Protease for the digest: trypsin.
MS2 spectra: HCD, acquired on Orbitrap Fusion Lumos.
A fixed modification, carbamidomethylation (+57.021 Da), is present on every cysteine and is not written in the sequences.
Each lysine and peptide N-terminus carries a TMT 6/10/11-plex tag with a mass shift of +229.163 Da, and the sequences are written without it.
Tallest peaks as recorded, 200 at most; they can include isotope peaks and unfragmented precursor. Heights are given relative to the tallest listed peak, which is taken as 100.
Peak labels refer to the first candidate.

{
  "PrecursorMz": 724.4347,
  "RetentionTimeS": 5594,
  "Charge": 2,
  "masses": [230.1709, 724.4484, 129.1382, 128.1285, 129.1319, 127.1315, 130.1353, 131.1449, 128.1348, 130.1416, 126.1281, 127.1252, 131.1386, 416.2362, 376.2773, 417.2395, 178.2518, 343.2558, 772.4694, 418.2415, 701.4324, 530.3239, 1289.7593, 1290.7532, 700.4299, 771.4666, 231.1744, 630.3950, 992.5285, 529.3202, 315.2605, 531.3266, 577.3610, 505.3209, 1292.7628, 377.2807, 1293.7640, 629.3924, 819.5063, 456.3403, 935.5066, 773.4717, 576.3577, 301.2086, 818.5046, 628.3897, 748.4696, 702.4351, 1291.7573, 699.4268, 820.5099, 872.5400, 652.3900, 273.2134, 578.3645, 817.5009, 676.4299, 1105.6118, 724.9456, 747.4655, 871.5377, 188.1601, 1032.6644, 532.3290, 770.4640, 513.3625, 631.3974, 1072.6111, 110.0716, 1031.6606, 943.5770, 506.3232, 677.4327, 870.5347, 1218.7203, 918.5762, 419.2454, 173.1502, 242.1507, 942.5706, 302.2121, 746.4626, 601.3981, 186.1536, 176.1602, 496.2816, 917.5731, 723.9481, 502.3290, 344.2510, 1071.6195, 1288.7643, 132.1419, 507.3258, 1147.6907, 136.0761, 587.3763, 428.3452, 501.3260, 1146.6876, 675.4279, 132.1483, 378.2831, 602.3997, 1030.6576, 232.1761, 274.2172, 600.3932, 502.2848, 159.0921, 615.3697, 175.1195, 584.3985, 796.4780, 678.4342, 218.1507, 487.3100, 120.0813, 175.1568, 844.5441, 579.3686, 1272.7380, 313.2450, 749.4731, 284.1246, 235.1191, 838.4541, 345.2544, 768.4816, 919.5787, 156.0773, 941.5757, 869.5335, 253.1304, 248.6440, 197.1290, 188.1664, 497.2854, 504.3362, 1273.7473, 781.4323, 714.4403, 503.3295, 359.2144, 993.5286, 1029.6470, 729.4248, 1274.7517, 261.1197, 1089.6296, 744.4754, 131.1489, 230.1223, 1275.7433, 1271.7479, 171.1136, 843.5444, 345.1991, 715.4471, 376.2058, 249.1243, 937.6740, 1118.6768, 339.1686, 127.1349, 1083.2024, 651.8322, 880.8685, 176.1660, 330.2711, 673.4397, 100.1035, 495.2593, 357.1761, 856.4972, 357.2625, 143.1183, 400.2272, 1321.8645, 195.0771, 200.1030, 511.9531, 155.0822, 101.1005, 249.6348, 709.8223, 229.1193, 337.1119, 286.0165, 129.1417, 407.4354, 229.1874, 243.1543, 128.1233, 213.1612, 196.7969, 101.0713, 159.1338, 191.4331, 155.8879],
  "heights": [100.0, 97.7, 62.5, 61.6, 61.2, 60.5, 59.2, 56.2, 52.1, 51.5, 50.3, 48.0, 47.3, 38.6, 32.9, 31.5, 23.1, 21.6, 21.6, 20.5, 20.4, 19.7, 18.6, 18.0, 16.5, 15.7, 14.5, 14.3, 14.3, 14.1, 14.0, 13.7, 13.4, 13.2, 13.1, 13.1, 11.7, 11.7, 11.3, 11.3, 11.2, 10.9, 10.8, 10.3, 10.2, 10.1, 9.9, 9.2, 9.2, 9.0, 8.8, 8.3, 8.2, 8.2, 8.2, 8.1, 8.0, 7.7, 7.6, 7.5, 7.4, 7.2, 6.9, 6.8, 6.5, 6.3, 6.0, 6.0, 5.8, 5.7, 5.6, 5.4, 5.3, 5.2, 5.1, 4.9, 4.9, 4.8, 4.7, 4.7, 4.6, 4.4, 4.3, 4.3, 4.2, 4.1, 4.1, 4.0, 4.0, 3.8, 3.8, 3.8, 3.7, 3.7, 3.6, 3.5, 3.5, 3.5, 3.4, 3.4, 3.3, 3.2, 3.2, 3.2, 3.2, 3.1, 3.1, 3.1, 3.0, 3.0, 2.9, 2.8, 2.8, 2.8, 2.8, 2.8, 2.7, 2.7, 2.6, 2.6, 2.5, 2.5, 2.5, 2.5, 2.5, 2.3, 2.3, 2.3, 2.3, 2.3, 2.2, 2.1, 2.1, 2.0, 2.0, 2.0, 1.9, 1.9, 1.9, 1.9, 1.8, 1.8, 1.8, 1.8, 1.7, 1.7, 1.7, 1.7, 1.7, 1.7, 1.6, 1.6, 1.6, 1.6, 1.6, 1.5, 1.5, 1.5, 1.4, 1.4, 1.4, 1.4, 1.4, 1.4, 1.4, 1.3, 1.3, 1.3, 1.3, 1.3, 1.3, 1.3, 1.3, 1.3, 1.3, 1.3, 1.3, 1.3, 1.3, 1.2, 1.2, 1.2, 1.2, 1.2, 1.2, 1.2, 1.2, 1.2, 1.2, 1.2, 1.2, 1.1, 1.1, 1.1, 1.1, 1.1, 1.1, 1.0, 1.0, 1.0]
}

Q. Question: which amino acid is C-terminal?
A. Lysine (K).

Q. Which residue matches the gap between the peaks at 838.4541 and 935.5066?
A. The gap is 97.0525, which matches proline (P), residue mass 97.0528.

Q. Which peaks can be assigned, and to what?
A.
ion	m/z
y1 +K	376.2773
y2 +E	505.3209
y3 +F	652.3900
y4 +E	781.4323
y5 +G	838.4541
y6 +P	935.5066
y7 +G	992.5285
y8 +L	1105.6118
b1 +L	343.2558
b2 +L	456.3403
b3 +G	513.3625
b6 +PGE	796.4780
y2-H2O	487.3100
a1	315.2605
a2	428.3452
a6	768.4816
imm(F)	120.0813
cleaved tag	230.1709
reporter	126.1281
reporter	127.1252
reporter	127.1315
reporter	127.1349
reporter	128.1233
reporter	128.1285
reporter	128.1348
reporter	129.1319
reporter	129.1382
reporter	129.1417
reporter	130.1353
reporter	130.1416
reporter	131.1386
reporter	131.1449
reporter	131.1489
reporter isotope	132.1419
reporter isotope	132.1483
cleaved tag isotope	231.1744
cleaved tag 2nd isotope	232.1761
y1 isotope	377.2807
y1 2nd isotope	378.2831
y2 isotope	506.3232
y2 2nd isotope	507.3258
y7 isotope	993.5286

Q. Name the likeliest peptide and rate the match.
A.
1. LLGPGEFEK - almost certain, 99%
Likely also present: ADLVAAVAEK, 2+, precursor 722.95. Ions: b2 416.2362, b3 529.3202, y3 576.3577, b4 628.3897, y4 675.4279, b5 699.4268, y5 746.4626, b6 770.4640, y6 817.5009, b7 869.5335